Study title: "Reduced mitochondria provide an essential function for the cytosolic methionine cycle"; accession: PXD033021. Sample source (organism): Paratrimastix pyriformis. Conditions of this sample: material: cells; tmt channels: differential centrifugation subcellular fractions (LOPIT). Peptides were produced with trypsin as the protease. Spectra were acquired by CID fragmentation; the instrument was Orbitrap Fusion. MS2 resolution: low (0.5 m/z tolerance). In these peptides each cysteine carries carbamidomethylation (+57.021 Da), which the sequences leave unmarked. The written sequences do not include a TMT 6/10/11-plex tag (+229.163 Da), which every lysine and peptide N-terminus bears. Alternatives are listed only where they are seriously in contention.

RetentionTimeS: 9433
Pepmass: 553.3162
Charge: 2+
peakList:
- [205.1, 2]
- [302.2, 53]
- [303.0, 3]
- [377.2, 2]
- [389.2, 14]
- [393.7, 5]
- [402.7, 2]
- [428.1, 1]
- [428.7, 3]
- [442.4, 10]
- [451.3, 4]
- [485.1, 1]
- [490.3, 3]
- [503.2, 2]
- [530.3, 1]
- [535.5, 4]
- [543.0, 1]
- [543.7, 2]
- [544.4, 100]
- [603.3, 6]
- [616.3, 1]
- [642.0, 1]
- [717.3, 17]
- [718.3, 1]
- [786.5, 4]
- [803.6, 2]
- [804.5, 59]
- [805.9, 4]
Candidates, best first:
1) FLLNSPW | 99%
PTMs: only the fixed ones
Chemical formula: C52[13C]4H81N10[15N]O12
Precursor error: +0.7 ppm
Matched intensity: 85%
Bond coverage: 5 of 6
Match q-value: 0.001
Explained peaks: [(205.1, "y1"), (302.2, "y2"), (389.2, "y3"), (490.3, "b2"), (503.2, "y4"), (544.4, "precursor-H2O++"), (603.3, "b3"), (717.3, "b4"), (718.3, "b4 iso1"), (786.5, "b5-H2O"), (804.5, "b5")]